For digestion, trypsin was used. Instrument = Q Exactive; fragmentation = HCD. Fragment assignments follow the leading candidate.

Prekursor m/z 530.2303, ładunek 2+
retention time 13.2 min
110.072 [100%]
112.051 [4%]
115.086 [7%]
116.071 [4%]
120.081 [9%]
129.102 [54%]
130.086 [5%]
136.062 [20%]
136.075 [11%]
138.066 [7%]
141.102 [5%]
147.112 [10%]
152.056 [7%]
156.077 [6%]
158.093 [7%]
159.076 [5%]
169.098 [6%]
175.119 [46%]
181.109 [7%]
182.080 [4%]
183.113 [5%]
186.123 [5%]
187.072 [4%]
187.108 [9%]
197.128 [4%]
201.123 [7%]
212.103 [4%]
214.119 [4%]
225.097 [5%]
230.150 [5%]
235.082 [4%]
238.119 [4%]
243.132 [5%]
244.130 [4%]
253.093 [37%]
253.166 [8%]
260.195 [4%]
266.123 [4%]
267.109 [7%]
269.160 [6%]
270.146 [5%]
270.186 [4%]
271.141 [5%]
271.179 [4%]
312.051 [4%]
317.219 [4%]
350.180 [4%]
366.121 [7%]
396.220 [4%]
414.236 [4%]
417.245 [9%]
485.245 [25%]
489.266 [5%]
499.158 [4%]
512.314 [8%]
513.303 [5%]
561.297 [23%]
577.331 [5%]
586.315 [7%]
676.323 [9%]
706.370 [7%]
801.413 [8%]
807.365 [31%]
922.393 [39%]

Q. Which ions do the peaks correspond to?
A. 110.07 is immonium H, 158.09 is y1-NH3, 159.08 is internal AD-CO, 175.12 is y1, 183.11 is internal SL-H2O, 187.07 is internal AD, 201.12 is internal SL, 225.10 is a2, 235.08 is b2-H2O, 253.09 is b2, 366.12 is b3-H2O, 499.16 is b4, 561.30 is y5, 676.32 is y6, 807.37 is y7, 922.39 is y8

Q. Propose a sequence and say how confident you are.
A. {"HDMDSLADR": "99%"}

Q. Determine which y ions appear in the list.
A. y1, y5, y6, y7 and y8.

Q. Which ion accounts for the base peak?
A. The ion immonium H gives the peak at m/z 110.072; it corresponds to the immonium ion of histidine.

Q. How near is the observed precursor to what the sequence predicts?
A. Computed m/z 530.2298, giving +0.9 ppm error.